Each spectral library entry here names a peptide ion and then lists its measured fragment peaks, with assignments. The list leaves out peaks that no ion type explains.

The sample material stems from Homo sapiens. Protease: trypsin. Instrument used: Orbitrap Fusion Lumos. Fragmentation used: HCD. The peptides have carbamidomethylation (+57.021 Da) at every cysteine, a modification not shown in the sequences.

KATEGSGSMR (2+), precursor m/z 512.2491
158.092 (11) y1-NH3+
175.119 (36) y1+
183.112 (12) b2-NH3+
200.139 (16) b2+
503.739 (20) precursor-NH3++
594.268 (53) y6+
723.309 (31) y7+
824.356 (82) y8+
895.394 (100) y9+
Match confidence: 99%

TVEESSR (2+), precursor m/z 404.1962
158.093 (15) y1-NH3+
173.129 (100) a2+
175.119 (71) y1+
183.113 (17) b2-H2O+
201.124 (23) b2+
349.184 (16) y3+
478.225 (18) y4+
589.258 (11) y5-H2O+
607.268 (74) y5+
Match confidence: 90%